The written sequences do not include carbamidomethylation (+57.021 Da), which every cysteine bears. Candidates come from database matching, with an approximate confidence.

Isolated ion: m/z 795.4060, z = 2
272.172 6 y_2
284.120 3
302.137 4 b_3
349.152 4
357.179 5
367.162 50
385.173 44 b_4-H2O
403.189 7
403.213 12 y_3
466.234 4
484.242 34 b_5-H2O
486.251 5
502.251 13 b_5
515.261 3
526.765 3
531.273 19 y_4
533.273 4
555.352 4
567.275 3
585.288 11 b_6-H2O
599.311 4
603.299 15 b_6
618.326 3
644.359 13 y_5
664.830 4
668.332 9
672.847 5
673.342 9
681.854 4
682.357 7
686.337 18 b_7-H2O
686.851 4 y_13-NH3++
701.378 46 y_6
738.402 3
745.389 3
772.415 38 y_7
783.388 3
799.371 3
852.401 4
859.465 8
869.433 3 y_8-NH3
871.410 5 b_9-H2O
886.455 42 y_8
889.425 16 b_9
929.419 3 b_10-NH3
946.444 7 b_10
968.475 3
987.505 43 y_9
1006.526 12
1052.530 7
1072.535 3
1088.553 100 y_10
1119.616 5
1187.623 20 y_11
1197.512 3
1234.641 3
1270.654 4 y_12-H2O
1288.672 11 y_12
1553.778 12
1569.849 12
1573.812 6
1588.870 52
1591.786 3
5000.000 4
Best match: [Acetyl]-SATTVTTNAGIQMPR (99%)
Mods: acetylation on the N-terminus; Molecular formula: C65H112N20O24S; Error: +6.0 ppm

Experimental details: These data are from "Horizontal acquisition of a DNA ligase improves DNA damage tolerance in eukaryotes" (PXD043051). The material is from Adineta vaga. Experimental condition: material: whole animal soluble protein extract. Cleaved with trypsin. Instrument for these spectra: timsTOF Pro.